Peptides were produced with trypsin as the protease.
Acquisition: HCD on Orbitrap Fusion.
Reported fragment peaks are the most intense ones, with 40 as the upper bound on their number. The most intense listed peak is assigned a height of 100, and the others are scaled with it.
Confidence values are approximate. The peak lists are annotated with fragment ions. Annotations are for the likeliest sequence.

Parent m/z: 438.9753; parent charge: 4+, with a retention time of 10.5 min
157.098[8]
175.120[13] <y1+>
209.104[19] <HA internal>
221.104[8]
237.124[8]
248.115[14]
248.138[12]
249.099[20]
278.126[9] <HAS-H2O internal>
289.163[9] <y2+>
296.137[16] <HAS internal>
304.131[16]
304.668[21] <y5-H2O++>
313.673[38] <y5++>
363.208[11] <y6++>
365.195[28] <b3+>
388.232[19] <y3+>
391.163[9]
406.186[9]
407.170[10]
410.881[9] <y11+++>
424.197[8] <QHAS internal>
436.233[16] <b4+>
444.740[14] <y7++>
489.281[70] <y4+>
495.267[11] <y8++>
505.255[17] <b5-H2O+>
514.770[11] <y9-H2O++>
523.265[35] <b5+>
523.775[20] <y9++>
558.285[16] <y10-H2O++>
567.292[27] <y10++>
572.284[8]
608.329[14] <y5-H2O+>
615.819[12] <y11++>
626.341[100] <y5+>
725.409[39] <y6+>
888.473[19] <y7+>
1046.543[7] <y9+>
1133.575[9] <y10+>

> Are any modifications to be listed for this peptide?
No reportable modification.

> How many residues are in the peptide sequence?
It has 16 residues.

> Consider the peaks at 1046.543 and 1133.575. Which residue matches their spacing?
The spacing of 87.032 matches serine (S), whose residue mass is 87.032.

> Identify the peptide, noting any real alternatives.
VQHASPSGTYVHTVNR
Posterior probability: 99%
Next best: nothing close

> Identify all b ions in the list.
b3, b4 and b5.

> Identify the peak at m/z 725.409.
m/z 725.409 is assigned as y6+, that is, the last 6 residues (VHTVNR), charge 1+.

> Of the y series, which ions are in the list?
y1, y2, y3, y4, y5, y6, y7, y8, y9, y10 and y11.